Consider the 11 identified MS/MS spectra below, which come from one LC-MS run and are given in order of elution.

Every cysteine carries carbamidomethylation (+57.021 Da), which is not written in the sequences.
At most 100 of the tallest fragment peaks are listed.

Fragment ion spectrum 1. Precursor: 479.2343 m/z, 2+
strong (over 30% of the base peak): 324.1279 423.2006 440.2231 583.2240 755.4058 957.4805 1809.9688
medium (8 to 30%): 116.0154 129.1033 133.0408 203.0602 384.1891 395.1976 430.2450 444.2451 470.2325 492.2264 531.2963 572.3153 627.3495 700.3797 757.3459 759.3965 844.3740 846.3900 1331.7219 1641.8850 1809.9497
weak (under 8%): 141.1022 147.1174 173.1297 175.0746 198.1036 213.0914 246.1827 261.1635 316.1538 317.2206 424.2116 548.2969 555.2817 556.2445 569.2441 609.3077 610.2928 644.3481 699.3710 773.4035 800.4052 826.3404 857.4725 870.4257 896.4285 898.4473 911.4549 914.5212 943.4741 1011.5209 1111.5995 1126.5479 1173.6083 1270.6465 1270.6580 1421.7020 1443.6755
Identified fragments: 129.1033 is y1-H2O+, 175.0746 is a2+, 246.1827 is y2+, 317.2206 is y3+, 470.2325 is precursor-H2O++, 627.3495 is y5+, 755.4058 is y7+, 870.4257 is y8+
Plausible peptides: {"SDGAFYAVK": "very likely, 90%"}
Modifications: none | Share of listed intensity explained: 13% | Bond coverage: 5 of 8 | Order not fixed by the main ion series: G3-A4, F5-Y6, V8-K9

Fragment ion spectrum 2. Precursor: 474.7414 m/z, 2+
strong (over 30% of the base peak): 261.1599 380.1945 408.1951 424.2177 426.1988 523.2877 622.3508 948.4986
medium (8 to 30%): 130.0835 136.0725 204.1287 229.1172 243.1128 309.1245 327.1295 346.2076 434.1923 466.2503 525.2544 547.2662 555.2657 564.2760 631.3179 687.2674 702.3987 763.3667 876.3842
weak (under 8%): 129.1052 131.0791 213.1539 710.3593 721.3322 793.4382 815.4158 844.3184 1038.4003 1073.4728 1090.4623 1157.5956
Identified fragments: 261.1599 is y3+, 309.1245 is b4-H2O+, 327.1295 is b4+, 424.2177 is y4+, 426.1988 is b5+, 523.2877 is y5+, 622.3508 is y6+
Plausible peptides: {"(pyro)-QGGTVVYGGK": "very likely, 90%"}
Modifications: cyclisation to pyroglutamate on the N-terminus | Share of listed intensity explained: 45% | Bond coverage: 4 of 9 | Order not fixed by the main ion series: Q1-T4, G8-K10

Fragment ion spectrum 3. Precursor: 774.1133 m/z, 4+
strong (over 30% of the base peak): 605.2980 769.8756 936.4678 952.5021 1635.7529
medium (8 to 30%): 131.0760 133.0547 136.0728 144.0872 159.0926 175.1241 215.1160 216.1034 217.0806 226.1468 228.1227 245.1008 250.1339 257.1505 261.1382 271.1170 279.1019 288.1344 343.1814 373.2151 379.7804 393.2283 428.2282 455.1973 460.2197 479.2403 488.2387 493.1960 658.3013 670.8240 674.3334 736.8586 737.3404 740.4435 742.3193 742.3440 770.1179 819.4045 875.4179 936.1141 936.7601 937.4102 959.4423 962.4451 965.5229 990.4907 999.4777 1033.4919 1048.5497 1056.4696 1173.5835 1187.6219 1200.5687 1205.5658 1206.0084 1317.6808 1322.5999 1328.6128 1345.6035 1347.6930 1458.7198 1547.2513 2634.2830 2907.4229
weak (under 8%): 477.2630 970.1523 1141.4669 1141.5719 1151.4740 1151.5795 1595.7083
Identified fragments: 136.0728 is imm(Y), 159.0926 is imm(W), 288.1344 is b2+, 343.1814 is b6++, 460.2197 is b4+, 605.2980 is y5+, 670.8240 is y11-NH3++, 742.3440 is y6+, 936.1141 is y24+++, 952.5021 is y8+, 1345.6035 is b12+, 1458.7198 is b13+, 1635.7529 is y13+
Plausible peptides: {"WTTAPKPTM(ox)ADELYDQNYPIHSVEDR": "very likely, 90%"}
Modifications: oxidation on M9 | Share of listed intensity explained: 31% | Bond coverage: 8 of 25 | Order not fixed by the main ion series: W1-T2, T3-A4, P5-K6, P7-E12, Y14-Y18, P19-I20, S22-R26

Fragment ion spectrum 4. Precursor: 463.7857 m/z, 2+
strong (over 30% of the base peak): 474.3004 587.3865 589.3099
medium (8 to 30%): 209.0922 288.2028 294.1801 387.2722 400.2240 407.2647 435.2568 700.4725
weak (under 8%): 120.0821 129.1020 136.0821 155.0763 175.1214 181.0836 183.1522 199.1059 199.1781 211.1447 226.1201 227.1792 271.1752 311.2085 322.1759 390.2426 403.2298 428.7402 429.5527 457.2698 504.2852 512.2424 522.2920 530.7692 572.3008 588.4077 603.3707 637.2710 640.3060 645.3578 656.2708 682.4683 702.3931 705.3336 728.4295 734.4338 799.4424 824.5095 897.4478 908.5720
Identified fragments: 175.1214 is y1+, 199.1059 is a2+, 209.0922 is b2-H2O+, 211.1447 is int. PI, 271.1752 is y2-NH3+, 288.2028 is y2+, 322.1759 is b3-H2O+, 387.2722 is y3+, 435.2568 is b4-H2O+, 474.3004 is y4+, 522.2920 is b5-H2O+, 587.3865 is y5+, 682.4683 is y6-H2O+, 700.4725 is y6+
Plausible peptides: {"EPILSVLR": "near certain, 99%"}
Modifications: none | Share of listed intensity explained: 58% | Bond coverage: 6 of 7 | Order not fixed by the main ion series: E1-P2

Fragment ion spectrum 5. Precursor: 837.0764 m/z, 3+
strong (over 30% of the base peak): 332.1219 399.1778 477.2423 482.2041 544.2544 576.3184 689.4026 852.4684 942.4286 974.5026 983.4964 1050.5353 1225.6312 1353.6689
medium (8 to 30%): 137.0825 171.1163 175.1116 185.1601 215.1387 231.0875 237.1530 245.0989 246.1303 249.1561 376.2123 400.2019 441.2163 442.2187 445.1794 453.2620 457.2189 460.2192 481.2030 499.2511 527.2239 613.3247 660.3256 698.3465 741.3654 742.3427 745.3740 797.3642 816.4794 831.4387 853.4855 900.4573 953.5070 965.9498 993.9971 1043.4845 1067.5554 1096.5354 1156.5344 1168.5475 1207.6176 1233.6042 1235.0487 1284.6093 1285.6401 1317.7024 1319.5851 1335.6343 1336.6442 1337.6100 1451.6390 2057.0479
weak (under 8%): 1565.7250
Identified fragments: 215.1387 is int. TL, 245.0989 is int. PM(ox), 460.2192 is y5-NH3+, 477.2423 is y5+, 527.2239 is b5-NH3+, 544.2544 is b5+, 576.3184 is y6+, 613.3247 is y12++, 689.4026 is y7+, 698.3465 is b7+, 852.4684 is y8+, 942.4286 is b9+, 953.5070 is y9+, 974.5026 is y19-H2O++, 983.4964 is y19++, 1043.4845 is b10+, 1050.5353 is y10-NH3+, 1067.5554 is y10+, 1156.5344 is b11+, 1207.6176 is y12-H2O+, 1225.6312 is y12+, 1284.6093 is b12+, 1336.6442 is y13-NH3+, 1353.6689 is y13+
Plausible peptides: {"VLGCNPGPM(ox)TLQGTNTYLVGTGSR": "very likely, 85%", "something else": "long shot, 15%"}
Modifications: oxidation on M9 | Share of listed intensity explained: 52% | Bond coverage: 12 of 23 | Order not fixed by the main ion series: V1-N5, P6-G7, P8-M9, G13-T14, G20-R24

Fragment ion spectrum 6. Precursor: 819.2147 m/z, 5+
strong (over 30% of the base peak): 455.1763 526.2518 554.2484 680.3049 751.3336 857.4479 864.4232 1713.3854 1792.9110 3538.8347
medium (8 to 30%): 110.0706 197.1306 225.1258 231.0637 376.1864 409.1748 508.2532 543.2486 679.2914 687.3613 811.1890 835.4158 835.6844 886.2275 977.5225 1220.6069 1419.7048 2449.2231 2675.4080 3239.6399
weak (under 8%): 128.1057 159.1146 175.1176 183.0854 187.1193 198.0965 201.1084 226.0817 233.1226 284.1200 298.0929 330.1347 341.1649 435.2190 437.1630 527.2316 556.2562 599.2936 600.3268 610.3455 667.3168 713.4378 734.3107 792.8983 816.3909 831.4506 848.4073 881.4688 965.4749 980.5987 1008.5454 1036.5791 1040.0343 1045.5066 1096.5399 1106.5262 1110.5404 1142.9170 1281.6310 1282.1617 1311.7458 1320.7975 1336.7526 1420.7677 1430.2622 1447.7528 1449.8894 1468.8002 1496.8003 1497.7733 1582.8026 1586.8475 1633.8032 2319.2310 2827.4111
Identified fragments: 110.0706 is imm(H), 175.1176 is y1+, 197.1306 is a2+, 225.1258 is b2+, 231.0637 is int. DD, 437.1630 is b4-H2O+, 455.1763 is b4+, 526.2518 is a5+, 543.2486 is y4+, 554.2484 is b5+, 667.3168 is b6+, 680.3049 is y5+, 734.3107 is y6-NH3+, 751.3336 is y6+, 835.4158 is b8-H2O+, 848.4073 is y14++, 864.4232 is y7+, 965.4749 is y16++, 977.5225 is y8+, 1045.5066 is y17++, 1220.6069 is y10+, 1419.7048 is y12+, 1713.3854 is y30++, 1792.9110 is y15+, 3239.6399 is y28+, 3538.8347 is y31+
Plausible peptides: {"(pyro)-QIDDVLSVASVRPAVLQVECHPYLAQNELIAHCHAR": "very likely, 90%"}
Modifications: cyclisation to pyroglutamate on the N-terminus | Share of listed intensity explained: 58% | Bond coverage: 17 of 35 | Order not fixed by the main ion series: Q1-I2, S7-V8, A9-E19, Y23-L24, A25-Q26, N27-E28, C33-A35

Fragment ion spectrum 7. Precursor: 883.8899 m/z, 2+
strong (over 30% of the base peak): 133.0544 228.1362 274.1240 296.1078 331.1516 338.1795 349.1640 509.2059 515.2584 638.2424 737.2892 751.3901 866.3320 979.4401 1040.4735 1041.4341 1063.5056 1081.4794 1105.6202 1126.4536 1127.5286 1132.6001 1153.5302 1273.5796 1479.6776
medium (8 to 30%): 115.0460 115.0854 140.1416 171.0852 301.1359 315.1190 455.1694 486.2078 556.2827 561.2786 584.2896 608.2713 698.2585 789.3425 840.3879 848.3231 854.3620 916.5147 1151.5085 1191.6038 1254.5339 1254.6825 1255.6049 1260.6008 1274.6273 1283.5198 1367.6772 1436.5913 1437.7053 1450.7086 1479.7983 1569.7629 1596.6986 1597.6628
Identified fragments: 509.2059 is y4+, 638.2424 is y5+, 979.4401 is y8+, 1273.5796 is y10+, 1596.6986 is y12+
Plausible peptides: {"GICYFFIEVECSDK": "very likely, 90%"}
Modifications: only the fixed ones | Share of listed intensity explained: 11% | Bond coverage: 5 of 13 | Order not fixed by the main ion series: G1-I2, C3-Y4, I7-V9, C11-K14

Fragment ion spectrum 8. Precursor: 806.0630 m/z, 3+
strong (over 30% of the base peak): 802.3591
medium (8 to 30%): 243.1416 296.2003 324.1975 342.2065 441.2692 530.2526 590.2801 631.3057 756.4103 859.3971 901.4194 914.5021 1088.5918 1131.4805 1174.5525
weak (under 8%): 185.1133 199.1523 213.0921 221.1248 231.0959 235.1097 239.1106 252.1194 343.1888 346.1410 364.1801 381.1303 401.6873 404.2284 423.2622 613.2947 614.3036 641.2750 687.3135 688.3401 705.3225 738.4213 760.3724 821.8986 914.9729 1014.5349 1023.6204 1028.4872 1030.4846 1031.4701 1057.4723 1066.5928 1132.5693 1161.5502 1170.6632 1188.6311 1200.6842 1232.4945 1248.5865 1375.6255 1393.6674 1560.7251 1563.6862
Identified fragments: 231.0959 is int. TE, 324.1975 is b3-H2O+, 342.2065 is b3+, 401.6873 is y7++, 404.2284 is y3+, 423.2622 is b4-H2O+, 441.2692 is b4+, 590.2801 is y5+, 631.3057 is int. PGIFDT, 687.3135 is y6-H2O+, 705.3225 is y6+, 756.4103 is b7+, 802.3591 is y7+, 821.8986 is y15-H2O++, 901.4194 is y8+, 1030.4846 is y9+, 1170.6632 is b11+, 1375.6255 is y12-H2O+
Plausible peptides: {"ELVVVDTPGIFDTEVPDADTQR": "very likely, 90%"}
Modifications: none | Share of listed intensity explained: 51% | Bond coverage: 10 of 21 | Order not fixed by the main ion series: E1-V3, V5-T7, P8-F11, D12-T13, A18-D19, T20-R22

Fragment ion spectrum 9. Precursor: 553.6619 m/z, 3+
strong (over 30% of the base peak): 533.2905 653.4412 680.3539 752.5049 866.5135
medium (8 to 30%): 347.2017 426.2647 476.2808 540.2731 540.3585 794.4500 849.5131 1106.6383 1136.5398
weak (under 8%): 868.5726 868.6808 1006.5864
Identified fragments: 533.2905 is y5+, 540.3585 is b5+, 653.4412 is b6+, 680.3539 is y6+, 752.5049 is b7+, 849.5131 is b8-NH3+
Plausible peptides: {"KVQAILVNIFGGIMR": "very likely, 90%"}
Modifications: none | Share of listed intensity explained: 65% | Bond coverage: 5 of 14 | Order not fixed by the main ion series: K1-I5, N8-I9, G11-R15

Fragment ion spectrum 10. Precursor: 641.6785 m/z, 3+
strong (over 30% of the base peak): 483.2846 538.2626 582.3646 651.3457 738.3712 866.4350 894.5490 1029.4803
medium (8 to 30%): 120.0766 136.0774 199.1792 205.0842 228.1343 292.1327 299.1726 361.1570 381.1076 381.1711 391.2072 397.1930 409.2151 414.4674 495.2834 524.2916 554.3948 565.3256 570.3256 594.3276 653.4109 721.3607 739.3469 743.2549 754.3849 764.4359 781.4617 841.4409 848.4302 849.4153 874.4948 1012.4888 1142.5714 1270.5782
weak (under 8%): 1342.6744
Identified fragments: 136.0774 is imm(Y), 199.1792 is a2+, 228.1343 is int. QV, 299.1726 is int. QVA, 391.2072 is y3-H2O+, 409.2151 is y3+, 483.2846 is b4+, 538.2626 is y4+, 565.3256 is b5-NH3+, 582.3646 is b5+, 651.3457 is y5+, 653.4109 is b6+, 721.3607 is y6-NH3+, 738.3712 is y6+, 764.4359 is b7-NH3+, 781.4617 is b7+, 848.4302 is y7-H2O+, 849.4153 is y7-NH3+, 866.4350 is y7+, 894.5490 is b8+, 1012.4888 is y8-NH3+, 1029.4803 is y8+, 1142.5714 is y9+
Plausible peptides: {"LLQQVAQIYQSIEFSR": "near certain, 99%"}
Modifications: none | Share of listed intensity explained: 75% | Bond coverage: 10 of 15 | Order not fixed by the main ion series: L1-Q4, F14-R16

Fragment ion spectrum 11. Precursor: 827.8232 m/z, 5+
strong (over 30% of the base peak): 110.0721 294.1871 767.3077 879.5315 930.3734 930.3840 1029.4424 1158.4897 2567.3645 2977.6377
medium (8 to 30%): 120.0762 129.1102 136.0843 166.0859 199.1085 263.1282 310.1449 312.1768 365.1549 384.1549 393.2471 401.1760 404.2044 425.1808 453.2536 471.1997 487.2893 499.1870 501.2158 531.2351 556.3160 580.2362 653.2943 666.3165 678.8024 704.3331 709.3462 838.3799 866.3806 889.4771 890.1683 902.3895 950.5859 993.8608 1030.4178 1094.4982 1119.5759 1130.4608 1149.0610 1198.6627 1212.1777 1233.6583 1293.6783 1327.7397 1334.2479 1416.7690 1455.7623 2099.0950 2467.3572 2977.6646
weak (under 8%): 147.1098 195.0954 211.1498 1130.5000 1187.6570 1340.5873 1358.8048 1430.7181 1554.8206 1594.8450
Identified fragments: 110.0721 is imm(H), 199.1085 is int. PT, 384.1549 is b7++, 393.2471 is y3+, 471.1997 is a4+, 487.2893 is int. PILY, 499.1870 is b4+, 556.3160 is y4+, 678.8024 is b12++, 767.3077 is b7+, 866.3806 is b8-CH4SO+, 879.5315 is y7+, 889.4771 is y24+++, 930.3734 is b8+, 950.5859 is y8+, 1029.4424 is b9+, 1158.4897 is b10+, 1233.6583 is y22++, 1327.7397 is y11+, 1455.7623 is y12+, 1594.8450 is y29-NH3++, 2567.3645 is y23+, 2977.6377 is y27+
Plausible peptides: {"VM(ox)DHPGNYVEPTIVTGLAHDAPIVHQETFAPILYVFK": "very likely, 90%"}
Modifications: oxidation on M2 | Share of listed intensity explained: 45% | Bond coverage: 15 of 36 | Order not fixed by the main ion series: V1-H4, P5-N7, P11-T12, G16-H25, E27-F29, P31-L33, V35-K37

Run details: The proteins were cleaved with trypsin.